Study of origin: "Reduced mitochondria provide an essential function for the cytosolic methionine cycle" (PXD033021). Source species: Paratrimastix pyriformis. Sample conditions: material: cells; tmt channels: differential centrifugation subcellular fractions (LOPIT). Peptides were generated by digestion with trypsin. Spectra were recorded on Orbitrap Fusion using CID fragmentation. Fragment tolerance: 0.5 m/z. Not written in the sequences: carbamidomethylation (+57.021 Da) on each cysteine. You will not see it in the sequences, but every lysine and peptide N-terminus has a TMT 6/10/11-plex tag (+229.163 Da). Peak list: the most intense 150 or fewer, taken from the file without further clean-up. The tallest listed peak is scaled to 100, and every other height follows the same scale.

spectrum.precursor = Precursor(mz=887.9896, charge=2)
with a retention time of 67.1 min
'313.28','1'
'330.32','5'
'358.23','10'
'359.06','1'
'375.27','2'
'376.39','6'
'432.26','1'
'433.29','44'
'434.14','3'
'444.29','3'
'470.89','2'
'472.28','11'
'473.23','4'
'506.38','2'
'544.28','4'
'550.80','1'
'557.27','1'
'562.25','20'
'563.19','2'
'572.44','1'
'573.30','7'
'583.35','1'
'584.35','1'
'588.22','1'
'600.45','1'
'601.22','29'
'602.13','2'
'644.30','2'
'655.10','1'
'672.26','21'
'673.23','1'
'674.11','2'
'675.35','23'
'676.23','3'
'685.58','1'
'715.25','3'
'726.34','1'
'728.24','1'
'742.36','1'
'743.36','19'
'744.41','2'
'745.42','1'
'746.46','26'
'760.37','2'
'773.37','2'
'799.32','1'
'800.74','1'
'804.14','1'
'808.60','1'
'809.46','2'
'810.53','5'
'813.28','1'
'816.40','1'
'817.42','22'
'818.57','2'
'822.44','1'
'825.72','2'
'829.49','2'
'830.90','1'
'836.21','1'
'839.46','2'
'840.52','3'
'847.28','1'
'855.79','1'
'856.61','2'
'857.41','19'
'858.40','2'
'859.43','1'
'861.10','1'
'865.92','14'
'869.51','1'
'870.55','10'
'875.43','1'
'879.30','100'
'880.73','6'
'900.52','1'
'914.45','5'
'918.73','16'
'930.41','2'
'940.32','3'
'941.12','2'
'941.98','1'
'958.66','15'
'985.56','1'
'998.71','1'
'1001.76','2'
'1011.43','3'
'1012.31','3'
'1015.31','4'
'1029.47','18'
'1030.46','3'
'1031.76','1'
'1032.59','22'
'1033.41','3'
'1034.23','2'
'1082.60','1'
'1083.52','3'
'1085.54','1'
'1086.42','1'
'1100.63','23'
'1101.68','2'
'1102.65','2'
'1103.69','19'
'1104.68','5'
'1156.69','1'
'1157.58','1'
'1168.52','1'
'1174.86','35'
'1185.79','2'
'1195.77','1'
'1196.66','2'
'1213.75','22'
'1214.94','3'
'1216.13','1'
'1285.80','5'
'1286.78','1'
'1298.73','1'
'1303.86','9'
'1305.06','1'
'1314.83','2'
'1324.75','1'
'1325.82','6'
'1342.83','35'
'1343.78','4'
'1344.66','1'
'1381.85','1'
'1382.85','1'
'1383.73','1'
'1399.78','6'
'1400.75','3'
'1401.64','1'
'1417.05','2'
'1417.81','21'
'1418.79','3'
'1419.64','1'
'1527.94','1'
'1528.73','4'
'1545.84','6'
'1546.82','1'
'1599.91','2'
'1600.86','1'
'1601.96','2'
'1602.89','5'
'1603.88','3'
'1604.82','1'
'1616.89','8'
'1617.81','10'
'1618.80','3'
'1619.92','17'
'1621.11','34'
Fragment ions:
376.39,y1
433.29,y2
562.25,y3
675.35,y4
746.46,y5
817.42,y6
918.73,y7
1032.59,y8
1103.69,y9
1174.86,y10
1303.86,y11
1417.81,y12
358.23,b1
472.28,b2
601.22,b3
672.26,b4
743.36,b5
857.41,b6
958.66,b7
1029.47,b8
1100.63,b9
1213.75,b10
1342.83,b11
544.28,y3-H2O
1285.80,y11-H2O
839.46,b6-H2O
840.52,b6-NH3
940.32,b7-H2O
1011.43,b8-H2O
1083.52,b9-NH3
1196.66,b10-NH3
330.32,a1
444.29,a2
573.30,a3
644.30,a4
715.25,a5
829.49,a6
879.30,p-H2O(2+)
359.06,b1 isotope
434.14,y2 isotope
473.23,b2 isotope
563.19,y3 isotope
602.13,b3 isotope
673.23,b4 isotope
676.23,y4 isotope
744.41,b5 isotope
818.57,y6 isotope
858.40,b6 isotope
1012.31,b8-H2O isotope
1030.46,b8 isotope
1033.41,y8 isotope
1101.68,b9 isotope
1104.68,y9 isotope
1214.94,b10 isotope
1286.78,y11-H2O isotope
1305.06,y11 isotope
1343.78,b11 isotope
1418.79,y12 isotope
Candidates, best first:
#1 QNEAANTAALEGK - secure, 99%
Mods: only the fixed ones | Molecular formula: C69[13C]8H129N19[15N]2O26 | Precursor error: +1.1 ppm | Share of listed intensity explained: 74% | Bonds covered: 12 of 12 | Species: Paratrimastix pyriformis | Precursor neutral mass: 1773.965 Da